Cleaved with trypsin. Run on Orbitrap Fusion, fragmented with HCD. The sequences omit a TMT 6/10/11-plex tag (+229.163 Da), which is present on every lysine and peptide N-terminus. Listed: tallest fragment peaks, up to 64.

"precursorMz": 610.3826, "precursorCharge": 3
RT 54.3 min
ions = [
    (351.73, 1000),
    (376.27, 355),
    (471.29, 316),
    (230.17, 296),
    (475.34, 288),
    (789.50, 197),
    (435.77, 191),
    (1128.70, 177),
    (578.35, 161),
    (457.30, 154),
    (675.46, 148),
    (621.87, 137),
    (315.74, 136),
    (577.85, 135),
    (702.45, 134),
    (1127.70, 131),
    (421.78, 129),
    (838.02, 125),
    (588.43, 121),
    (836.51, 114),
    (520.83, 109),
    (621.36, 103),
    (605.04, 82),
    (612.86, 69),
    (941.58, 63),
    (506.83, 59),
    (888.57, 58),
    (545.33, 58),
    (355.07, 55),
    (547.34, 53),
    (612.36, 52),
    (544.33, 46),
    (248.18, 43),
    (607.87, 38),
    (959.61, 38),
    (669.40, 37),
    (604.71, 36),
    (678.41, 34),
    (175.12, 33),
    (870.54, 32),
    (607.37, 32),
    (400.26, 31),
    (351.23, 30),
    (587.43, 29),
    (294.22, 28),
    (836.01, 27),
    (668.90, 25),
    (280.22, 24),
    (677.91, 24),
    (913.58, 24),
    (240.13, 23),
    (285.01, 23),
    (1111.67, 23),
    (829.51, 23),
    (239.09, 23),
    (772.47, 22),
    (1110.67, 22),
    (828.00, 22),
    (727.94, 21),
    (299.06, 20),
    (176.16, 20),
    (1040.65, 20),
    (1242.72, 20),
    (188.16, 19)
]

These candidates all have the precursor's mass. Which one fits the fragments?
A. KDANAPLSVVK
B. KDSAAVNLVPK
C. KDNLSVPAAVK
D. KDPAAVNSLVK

Chosen: D (KDPAAVNSLVK). The matched b and y ions number 10 for A, 11 for B, 10 for C and 24 for D.

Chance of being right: 90%
What each peak is:
tag ion 230.17
int. PAA 240.13
b1++ 294.22
b2++ 351.73
y1 376.27
b3++ 400.26
b4++ 435.77
b5++ 471.29
y2 475.34
b6++ 520.83
b7++ 577.85
b7++ isotope 578.35
b1 587.43
y3 588.43
prec-NH3+++ 604.71
b8-H2O++ 612.36
b8-H2O++ isotope 612.86
b8++ 621.36
y10++ 621.87
b9-H2O++ 668.90
b9-H2O++ isotope 669.40
y4 675.46
b9++ 677.91
b9++ isotope 678.41
b2 702.45
y5-NH3 772.47
y5 789.50
b4 870.54
y6 888.57
a5 913.58
b5 941.58
y7 959.61
b6 1040.65
y9-NH3 1110.67
y9-NH3 isotope 1111.67
y9 1127.70
y9 isotope 1128.70
y10 1242.72